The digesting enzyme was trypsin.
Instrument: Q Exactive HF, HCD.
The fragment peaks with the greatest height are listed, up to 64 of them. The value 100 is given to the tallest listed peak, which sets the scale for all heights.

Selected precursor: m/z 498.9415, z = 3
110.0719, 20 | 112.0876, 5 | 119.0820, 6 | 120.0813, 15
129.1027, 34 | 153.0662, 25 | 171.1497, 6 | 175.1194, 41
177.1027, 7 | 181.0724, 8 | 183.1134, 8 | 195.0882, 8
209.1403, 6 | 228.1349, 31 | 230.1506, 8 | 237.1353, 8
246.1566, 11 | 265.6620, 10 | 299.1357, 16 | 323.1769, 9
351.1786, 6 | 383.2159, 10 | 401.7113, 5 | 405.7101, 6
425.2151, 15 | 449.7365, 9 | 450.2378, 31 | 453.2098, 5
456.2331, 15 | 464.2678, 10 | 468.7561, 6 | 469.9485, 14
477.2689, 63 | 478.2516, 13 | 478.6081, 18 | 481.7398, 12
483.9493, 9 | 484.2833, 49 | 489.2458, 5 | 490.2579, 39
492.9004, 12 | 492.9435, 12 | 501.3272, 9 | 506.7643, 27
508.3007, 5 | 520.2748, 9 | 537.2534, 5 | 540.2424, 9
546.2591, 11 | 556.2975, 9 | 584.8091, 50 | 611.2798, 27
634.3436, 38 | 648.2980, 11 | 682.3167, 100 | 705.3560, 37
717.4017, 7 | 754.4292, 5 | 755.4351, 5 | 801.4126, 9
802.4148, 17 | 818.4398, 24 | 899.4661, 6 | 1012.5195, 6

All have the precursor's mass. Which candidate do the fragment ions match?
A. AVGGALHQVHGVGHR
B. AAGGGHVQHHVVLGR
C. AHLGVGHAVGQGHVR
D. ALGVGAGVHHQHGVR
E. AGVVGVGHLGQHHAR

Answer: E

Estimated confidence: 0.99
Peaks accounted for: 175.1194 = y(1), 246.1566 = y(2), 383.2159 = y(3), 520.2748 = y(4), 705.3560 = y(6), 818.4398 = y(7), 478.2516 = y(8)++, 1012.5195 = y(9), 506.7643 = y(9)++, 556.2975 = y(10)++, 584.8091 = y(11)++, 634.3436 = y(12)++, 228.1349 = b(3), 801.4126 = y(7)-NH3, 351.1786 = internal GVGH, 110.0719 = imm. H, 112.0876 = imm. R-NH3